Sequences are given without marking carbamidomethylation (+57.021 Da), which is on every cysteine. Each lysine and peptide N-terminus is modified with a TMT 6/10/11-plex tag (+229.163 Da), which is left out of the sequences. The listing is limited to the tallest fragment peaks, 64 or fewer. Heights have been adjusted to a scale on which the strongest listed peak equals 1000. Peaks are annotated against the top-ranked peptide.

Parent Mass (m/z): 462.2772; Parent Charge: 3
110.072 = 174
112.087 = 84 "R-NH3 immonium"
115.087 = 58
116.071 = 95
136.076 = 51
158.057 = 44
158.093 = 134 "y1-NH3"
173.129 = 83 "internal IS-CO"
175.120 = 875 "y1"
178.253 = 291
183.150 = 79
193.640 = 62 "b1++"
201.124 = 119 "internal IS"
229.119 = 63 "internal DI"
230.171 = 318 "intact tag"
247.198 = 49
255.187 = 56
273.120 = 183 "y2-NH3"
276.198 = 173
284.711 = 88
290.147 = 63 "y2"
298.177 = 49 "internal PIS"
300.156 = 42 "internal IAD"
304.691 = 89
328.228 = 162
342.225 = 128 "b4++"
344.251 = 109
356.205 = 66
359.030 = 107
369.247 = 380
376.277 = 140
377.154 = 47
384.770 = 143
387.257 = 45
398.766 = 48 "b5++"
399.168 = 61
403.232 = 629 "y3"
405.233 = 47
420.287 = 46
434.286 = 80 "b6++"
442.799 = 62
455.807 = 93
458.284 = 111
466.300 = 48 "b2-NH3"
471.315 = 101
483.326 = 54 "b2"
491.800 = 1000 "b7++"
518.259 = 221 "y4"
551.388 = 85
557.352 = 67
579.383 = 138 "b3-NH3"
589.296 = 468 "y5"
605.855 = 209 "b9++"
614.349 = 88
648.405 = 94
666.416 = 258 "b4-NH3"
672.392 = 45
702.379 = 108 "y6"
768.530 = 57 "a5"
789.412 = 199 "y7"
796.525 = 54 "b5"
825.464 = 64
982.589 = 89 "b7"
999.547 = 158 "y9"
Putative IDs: {"RPISIADIDR": "near certain"}
Modified residues: only the fixed ones
Formula: C57[13C]4H106N17[15N]O18
Mass error: +4.4 ppm
Matched intensity: 64%
Bond coverage: 9 of 9
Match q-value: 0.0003
Protein: Oxidoreductase FAD/NAD(P)-binding domain protein (Dhaf_4015, B8FT09)
Location: 53-62

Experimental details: The sample comes from Desulfitobacterium hafniense DCB-2. Recorded for this sample: strain: DCB-2; material: cells; extract: OFF-Gel peptide fraction; fraction: 03. The protein sample was treated with trypsin for digestion. Fragmentation: HCD; instrument: Orbitrap Fusion Lumos.